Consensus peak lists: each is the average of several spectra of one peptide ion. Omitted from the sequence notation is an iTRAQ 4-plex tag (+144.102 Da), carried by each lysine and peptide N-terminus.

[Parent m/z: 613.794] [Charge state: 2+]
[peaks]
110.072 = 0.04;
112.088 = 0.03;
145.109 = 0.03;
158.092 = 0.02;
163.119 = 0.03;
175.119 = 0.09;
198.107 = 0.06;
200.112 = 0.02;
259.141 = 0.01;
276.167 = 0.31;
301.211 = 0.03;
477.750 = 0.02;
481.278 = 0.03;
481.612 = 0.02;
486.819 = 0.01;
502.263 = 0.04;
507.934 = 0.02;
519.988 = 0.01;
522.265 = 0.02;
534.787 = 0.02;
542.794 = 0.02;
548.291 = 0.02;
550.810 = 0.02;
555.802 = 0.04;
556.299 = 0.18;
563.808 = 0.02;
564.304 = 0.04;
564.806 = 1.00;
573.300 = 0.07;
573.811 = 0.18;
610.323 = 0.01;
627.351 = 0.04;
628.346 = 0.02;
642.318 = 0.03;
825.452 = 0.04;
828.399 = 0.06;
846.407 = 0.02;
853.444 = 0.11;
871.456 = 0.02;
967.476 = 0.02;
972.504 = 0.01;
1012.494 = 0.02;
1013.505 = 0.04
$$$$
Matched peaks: 175.119 (y1 +R); 276.167 (y2 +T); 502.263 (y4 +PE); 573.300 (y5 +A); 301.211 (b1 +R); 158.092 (y1-NH3); 259.141 (y2-NH3); 642.318 (y6-H3PO4); 828.399 (y7-H3PO4); 627.351 (b4-H3PO4); 853.444 (b6-H3PO4); 477.750 (b7-H3PO4^2+); 564.806 (precursor-H3PO4^2+); 112.088 (R-NH3 immonium); 145.109 (intact tag); 628.346 (b4-H3PO4 isotope)
Call: RWS[+79.9663]APETR (99%)
Chemical formula: C47[13C]3H80N16[15N]O17P; Intensity explained: 66%; Residues the ladder does not order: W2-S3, P5-E6

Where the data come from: The sample was obtained from Mus musculus. Fragmentation was carried out by HCD.